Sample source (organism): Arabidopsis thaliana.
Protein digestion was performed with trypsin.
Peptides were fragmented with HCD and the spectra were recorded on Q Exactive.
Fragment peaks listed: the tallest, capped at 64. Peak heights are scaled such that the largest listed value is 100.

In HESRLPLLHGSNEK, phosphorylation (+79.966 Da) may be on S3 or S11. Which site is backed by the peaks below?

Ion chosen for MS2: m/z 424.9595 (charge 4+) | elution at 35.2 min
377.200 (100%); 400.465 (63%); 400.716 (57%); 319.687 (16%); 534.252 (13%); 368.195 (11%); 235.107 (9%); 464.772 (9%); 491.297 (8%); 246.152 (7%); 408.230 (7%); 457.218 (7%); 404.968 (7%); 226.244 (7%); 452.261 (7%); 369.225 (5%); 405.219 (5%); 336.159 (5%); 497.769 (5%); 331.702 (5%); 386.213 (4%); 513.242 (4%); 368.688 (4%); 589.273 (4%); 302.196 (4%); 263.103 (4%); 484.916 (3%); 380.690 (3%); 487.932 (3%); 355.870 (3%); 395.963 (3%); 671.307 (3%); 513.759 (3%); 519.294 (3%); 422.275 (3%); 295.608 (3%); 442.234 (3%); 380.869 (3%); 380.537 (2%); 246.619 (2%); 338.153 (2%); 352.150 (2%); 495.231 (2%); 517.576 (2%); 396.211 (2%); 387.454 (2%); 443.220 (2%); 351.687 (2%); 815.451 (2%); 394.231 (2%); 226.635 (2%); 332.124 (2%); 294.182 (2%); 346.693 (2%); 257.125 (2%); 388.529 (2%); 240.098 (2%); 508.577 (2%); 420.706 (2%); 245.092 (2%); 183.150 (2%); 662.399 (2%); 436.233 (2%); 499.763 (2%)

Looking at y6 2+ at 336.159, b7 2+ at 457.218 and y5 at 534.252, the match is with S3, not with S11. Site assignment: S3 (HES[Phospho]RLPLLHGSNEK).

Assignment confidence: 99%
Annotated peaks: {"246.619": "b4-H3PO4 2+", "295.608": "b4 2+", "336.159": "y6 2+", "351.687": "b6-H3PO4 2+", "352.150": "b5 2+", "388.529": "b9 3+", "400.465": "precursor-H3PO4 4+", "400.716": "precursor-H3PO4 4+ M+1", "408.230": "b7-H3PO4 2+", "420.706": "precursor-NH3 4+", "457.218": "b7 2+", "464.772": "b8-H3PO4 2+", "497.769": "y9 2+", "513.759": "b8 2+", "517.576": "b13 3+", "534.252": "y5", "671.307": "y6", "815.451": "b7-H3PO4"}